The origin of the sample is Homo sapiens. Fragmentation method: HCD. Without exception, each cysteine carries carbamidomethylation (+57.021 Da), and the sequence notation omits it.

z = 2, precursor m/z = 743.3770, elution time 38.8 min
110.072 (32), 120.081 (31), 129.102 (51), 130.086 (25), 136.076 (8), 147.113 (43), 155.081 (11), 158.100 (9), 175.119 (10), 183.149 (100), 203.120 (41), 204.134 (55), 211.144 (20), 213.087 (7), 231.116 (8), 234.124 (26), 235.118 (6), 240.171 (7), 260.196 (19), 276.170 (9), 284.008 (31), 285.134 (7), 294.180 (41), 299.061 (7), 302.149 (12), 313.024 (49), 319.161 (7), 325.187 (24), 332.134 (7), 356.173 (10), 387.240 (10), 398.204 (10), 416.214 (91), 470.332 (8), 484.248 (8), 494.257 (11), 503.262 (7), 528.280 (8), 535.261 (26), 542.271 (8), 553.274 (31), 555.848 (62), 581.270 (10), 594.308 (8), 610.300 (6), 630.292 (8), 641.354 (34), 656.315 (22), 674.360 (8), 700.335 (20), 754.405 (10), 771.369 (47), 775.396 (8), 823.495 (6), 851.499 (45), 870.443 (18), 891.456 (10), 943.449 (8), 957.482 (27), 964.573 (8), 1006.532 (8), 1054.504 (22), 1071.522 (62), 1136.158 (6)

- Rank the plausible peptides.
  FGPINSVAFHPDGK (99%)

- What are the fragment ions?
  [(183.149, "internal-PI-CO"), (416.214, "y4"), (1071.522, "y10"), (204.134, "y2"), (129.102, "y1-H2O"), (771.369, "y7"), (147.113, "y1"), (110.072, "imm H"), (553.274, "y5"), (120.081, "imm F"), (957.482, "y9"), (535.261, "y5-H2O"), (130.086, "y1-NH3"), (325.187, "internal-PIN"), (1054.504, "y10-NH3"), (211.144, "internal-PI"), (700.335, "y6"), (870.443, "y8"), (302.149, "b3"), (155.081, "internal-GP"), (356.173, "internal-AFH"), (398.204, "y4-H2O"), (285.134, "internal-FH"), (319.161, "y3"), (213.087, "internal-PD"), (235.118, "internal-HP")]

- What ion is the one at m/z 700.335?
  m/z 700.335 corresponds to y6, i.e. the last 6 residues (FHPDGK), charge 1+.

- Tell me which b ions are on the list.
  b3.

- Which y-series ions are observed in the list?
  y1, y2, y3, y4, y5, y6, y7, y8, y9 and y10.

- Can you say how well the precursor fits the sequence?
  Calculation gives m/z 743.3779, hence an error of -1.2 ppm.